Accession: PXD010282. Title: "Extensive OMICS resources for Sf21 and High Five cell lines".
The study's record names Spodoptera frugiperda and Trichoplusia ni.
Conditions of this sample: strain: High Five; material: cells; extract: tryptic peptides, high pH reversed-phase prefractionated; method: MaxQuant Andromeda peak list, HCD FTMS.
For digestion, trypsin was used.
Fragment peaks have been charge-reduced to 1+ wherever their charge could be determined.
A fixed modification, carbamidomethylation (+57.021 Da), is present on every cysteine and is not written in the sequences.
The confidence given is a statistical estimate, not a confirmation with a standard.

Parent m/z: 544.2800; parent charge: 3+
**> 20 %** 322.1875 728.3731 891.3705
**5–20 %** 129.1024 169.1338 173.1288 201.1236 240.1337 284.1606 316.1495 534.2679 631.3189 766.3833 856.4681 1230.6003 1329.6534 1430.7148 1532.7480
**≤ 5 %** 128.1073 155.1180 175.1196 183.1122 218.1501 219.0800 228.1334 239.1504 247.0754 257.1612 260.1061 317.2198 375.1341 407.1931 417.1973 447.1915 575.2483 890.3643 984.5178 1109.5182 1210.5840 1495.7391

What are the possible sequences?
VTTVDMQKPPPDFR (near certain)

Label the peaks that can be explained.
[(173.1288, "a2"), (175.1196, "y1"), (183.1122, "b2-H2O"), (201.1236, "b2"), (219.0800, "internal DM-CO"), (247.0754, "internal DM"), (257.1612, "internal QK"), (260.1061, "internal MQ"), (284.1606, "b3-H2O"), (316.1495, "internal TVD"), (322.1875, "y2"), (375.1341, "internal DMQ"), (407.1931, "internal PPPD"), (417.1973, "internal TTVD"), (447.1915, "internal TVDM"), (534.2679, "y4"), (631.3189, "y5"), (728.3731, "y6"), (766.3833, "y13++"), (856.4681, "y7"), (984.5178, "y8"), (1230.6003, "y10"), (1329.6534, "y11"), (1430.7148, "y12")]

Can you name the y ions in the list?
y1, y2, y4, y5, y6, y7, y8, y10, y11, y12 and y13.

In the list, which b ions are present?
b2.